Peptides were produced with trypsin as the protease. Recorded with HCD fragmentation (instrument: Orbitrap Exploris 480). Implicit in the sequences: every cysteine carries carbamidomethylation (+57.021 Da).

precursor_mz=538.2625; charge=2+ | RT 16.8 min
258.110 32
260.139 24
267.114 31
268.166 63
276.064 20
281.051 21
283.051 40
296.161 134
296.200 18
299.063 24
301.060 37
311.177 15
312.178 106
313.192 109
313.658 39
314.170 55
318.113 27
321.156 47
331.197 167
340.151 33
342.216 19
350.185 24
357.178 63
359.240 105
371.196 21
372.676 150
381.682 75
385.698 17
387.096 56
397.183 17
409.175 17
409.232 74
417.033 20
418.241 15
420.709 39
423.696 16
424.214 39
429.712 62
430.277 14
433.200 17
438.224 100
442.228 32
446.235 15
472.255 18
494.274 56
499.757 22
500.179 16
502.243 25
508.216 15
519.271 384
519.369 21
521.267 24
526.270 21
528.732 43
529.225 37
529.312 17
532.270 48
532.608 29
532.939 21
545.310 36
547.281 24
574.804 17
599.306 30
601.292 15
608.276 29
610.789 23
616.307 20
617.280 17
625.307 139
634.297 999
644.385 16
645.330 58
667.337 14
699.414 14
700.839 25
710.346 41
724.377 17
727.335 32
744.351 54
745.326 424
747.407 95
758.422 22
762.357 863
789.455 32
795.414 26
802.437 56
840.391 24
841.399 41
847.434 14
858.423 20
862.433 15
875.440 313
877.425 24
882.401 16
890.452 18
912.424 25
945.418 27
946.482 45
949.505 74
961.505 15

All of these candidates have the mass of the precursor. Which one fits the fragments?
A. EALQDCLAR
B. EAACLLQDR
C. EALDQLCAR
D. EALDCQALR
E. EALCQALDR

EALQDCLAR (A).

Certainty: 0.99
What each peak is: 260.14 = y(4)(2+); 276.06 = internal-DC; 296.16 = b(3)-H2O; 314.17 = b(3); 342.22 = y(3)-NH3; 357.18 = internal-LQD; 359.24 = y(3); 372.68 = y(6)-H2O(2+); 381.68 = y(6)(2+); 424.21 = b(4)-H2O; 429.71 = y(7)-NH3(2+); 438.22 = y(7)(2+); 442.23 = b(4); 502.24 = y(4)-NH3; 519.27 = y(4); 634.30 = y(5); 744.35 = y(6)-H2O; 745.33 = y(6)-NH3; 762.36 = y(6); 875.44 = y(7); 946.48 = y(8)
Apparently also in the isolation window: TAHGQGTGTAVQELAVPTDHR, 4+, precursor 537.27. Ions: 312.18 = y(2); 625.31 = y(5); 724.38 = y(6); 795.41 = y(7); 882.40 = b(10)